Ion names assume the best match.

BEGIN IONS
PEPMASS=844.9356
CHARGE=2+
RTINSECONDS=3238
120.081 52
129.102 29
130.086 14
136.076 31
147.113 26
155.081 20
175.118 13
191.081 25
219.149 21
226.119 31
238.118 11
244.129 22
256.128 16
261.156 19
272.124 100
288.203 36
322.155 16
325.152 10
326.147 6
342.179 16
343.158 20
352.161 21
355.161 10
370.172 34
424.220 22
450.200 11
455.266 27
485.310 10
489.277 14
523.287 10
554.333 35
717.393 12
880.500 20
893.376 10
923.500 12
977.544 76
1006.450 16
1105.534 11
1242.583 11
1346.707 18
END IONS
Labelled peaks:
| m/z | ion |
|---|---|
| 147.113 | y1+ +K |
| 261.156 | y2+ +N |
| 424.220 | y3+ +Y |
| 523.287 | y4+ +V |
| 880.500 | y7+ +PFL |
| 977.544 | y8+ +P |
| 489.277 | y8++ |
| 1346.707 | y12+ |
| 272.124 | b2+ +(+43.01)-DL |
| 343.158 | b3+ +A |
| 129.102 | y1-H2O+ |
| 130.086 | y1-NH3+ |
| 325.152 | b3-H2O+ |
| 244.129 | a2+ |
| 155.081 | internal PG |
| 226.119 | internal APG |
| 238.118 | internal PGT-H2O |
| 256.128 | internal PGT |
| 342.179 | internal PPF |
| 370.172 | internal PGTN |
| 455.266 | internal PPFL |
| 554.333 | internal PPFLV |
| 717.393 | internal PPFLVY |
| 120.081 | immonium F |
| 136.076 | immonium Y |
Interpretation: (+43.01)-DLAPGTNPPFLVYNK
Estimated confidence: 0.99
PTMs: carbamylation on the N-terminus
Formula: C78H117N19O23
Error: -0.2 ppm
Protein: Chloride intracellular channel protein 2 (CLIC2, O15247)

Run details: Sample source (organism): Homo sapiens. Sample conditions: material: lung tissue; clinical group: adjacent non-tumor lung; method: label-free LC-MS/MS, Q Exactive, basic reversed-phase fractionation; fraction: bRPLC fraction 12. The proteins underwent trypsin digestion. Which fragmentation method? HCD.